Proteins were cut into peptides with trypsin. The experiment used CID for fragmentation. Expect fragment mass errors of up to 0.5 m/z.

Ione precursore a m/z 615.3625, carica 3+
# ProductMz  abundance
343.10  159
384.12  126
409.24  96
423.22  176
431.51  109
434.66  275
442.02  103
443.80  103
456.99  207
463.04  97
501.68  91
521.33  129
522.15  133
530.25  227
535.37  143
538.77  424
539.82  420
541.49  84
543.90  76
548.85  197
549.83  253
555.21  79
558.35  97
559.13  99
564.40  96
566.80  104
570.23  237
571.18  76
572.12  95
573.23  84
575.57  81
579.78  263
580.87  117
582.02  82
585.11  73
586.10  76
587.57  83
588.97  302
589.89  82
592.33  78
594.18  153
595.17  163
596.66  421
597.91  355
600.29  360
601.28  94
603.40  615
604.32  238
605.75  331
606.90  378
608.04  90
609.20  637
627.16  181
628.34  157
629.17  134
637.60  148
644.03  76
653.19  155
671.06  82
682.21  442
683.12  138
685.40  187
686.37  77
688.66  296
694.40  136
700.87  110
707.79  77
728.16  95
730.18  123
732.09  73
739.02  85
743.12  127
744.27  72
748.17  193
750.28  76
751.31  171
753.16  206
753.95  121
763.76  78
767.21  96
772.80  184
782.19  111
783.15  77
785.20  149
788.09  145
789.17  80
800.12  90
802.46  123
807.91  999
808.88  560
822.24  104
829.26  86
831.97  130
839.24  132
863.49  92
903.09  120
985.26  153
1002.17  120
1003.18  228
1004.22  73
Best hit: LVHLATIPITGTGINPAR (65%); alternatively IVHLATIPITGTGINPAR (30%)
Mass alone cannot separate the I and L versions.
Precursor neutral mass: 1843.066 Da
Annotation under the best match: y3 (343.10), y9++ (443.80), y4 (456.99), b4 (463.04), b10++ (530.25), y11++ (548.85), y5 (570.23), y5 M+1 (571.18), b12-H2O++ (600.29), y12++ (605.75), y6 (627.16), b14++ (694.40), y7 (728.16), b7 or y15++ (748.17), b15++ (751.31), y8 (785.20)